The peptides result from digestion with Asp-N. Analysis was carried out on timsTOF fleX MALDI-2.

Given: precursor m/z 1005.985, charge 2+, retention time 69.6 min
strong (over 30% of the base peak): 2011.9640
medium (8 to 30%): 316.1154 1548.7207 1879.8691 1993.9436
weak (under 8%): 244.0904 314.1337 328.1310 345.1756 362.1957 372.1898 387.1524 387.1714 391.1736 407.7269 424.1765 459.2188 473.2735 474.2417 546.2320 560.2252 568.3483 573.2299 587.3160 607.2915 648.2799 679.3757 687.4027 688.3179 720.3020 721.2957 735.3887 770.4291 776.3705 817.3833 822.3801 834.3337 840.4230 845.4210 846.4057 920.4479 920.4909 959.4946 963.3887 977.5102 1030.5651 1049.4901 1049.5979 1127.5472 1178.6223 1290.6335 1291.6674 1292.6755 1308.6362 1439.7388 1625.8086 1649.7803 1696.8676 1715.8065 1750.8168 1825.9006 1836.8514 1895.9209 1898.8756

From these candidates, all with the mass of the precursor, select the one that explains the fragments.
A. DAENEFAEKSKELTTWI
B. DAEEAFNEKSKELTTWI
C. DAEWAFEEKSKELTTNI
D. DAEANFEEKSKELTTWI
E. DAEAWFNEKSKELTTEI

Answer: E, DAEAWFNEKSKELTTEI.

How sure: secure, 99%
Fragment assignments:
- b3, 316.1154
- internal EKS, 345.1756
- y3, 362.1957
- internal NEK, 372.1898
- b4, 387.1524
- internal NEKS, 459.2188
- internal EKSK, 473.2735
- b5, 573.2299
- b6, 720.3020
- b7, 834.3337
- y8, 920.4909
- b8, 963.3887
- y9-H2O, 1030.5651
- y11, 1291.6674
- y11 iso1, 1292.6755
- b13, 1548.7207
- b14, 1649.7803
- b15, 1750.8168
- b16, 1879.8691
- y16, 1895.9209